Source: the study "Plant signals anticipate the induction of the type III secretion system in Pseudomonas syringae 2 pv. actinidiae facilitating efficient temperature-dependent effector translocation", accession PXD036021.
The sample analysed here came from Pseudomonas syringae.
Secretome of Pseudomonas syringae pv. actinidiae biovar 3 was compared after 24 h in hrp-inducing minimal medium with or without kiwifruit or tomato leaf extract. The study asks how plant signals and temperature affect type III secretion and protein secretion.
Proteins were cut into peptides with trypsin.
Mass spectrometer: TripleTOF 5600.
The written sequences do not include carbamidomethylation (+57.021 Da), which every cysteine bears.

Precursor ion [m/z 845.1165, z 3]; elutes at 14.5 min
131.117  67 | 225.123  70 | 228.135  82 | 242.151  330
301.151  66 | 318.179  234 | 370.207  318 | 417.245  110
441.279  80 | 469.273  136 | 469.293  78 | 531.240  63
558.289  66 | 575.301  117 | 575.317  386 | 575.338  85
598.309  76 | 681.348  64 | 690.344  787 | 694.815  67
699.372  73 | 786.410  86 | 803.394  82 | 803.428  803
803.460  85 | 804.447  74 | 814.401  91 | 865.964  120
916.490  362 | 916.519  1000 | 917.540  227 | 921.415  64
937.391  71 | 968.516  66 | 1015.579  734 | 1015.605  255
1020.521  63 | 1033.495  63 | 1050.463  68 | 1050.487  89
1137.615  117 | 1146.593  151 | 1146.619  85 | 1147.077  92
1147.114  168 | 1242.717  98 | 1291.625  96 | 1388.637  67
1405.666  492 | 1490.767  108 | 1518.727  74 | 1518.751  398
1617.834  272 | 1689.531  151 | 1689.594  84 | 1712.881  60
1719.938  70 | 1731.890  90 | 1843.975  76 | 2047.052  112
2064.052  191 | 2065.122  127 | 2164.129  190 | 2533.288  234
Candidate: LQQVETDGKEYNIVLLDGTVNGK
Posterior probability: 0.99
Elemental formula: C110H181N29O39
Precursor mass error: +8.1 ppm
Explained intensity: 68%
Bonds covered: 15 of 22
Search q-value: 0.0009
Matched peaks:
131.117  67 [?] | 225.123  70 [b(2)-NH3] | 228.135  82 [internal QV] | 242.151  330 [b(2)]
301.151  66 [y(3)-NH3] | 318.179  234 [y(3)] | 370.207  318 [b(3)] | 417.245  110 [y(4)]
441.279  80 [?] | 469.273  136 [b(4)] | 469.293  78 [?] | 531.240  63 [?]
558.289  66 [y(6)-NH3] | 575.301  117 [?] | 575.317  386 [y(6)] | 575.338  85 [?]
598.309  76 [?] | 681.348  64 [b(6)-H2O] | 690.344  787 [y(7)] | 694.815  67 [b(12)-NH3²⁺]
699.372  73 [b(6)] | 786.410  86 [y(8)-NH3] | 803.394  82 [?] | 803.428  803 [y(8)]
803.460  85 [?] | 804.447  74 [?] | 814.401  91 [b(7)] | 865.964  120 [b(15)²⁺]
916.490  362 [?] | 916.519  1000 [y(9)] | 917.540  227 [?] | 921.415  64 [?]
937.391  71 [?] | 968.516  66 [y(18)²⁺] | 1015.579  734 [y(10)] | 1015.605  255 [?]
1020.521  63 [?] | 1033.495  63 [?] | 1050.463  68 [?] | 1050.487  89 [?]
1137.615  117 [?] | 1146.593  151 [y(21)²⁺] | 1146.619  85 [?] | 1147.077  92 [?]
1147.114  168 [?] | 1242.717  98 [y(12)] | 1291.625  96 [b(11)] | 1388.637  67 [b(12)-NH3]
1405.666  492 [b(12)] | 1490.767  108 [?] | 1518.727  74 [?] | 1518.751  398 [b(13)]
1617.834  272 [b(14)] | 1689.531  151 [?] | 1689.594  84 [?] | 1712.881  60 [b(15)-H2O]
1719.938  70 [y(16)] | 1731.890  90 [?] | 1843.975  76 [b(16)] | 2047.052  112 [y(19)-H2O]
2064.052  191 [?] | 2065.122  127 [?] | 2164.129  190 [y(20)] | 2533.288  234 [?]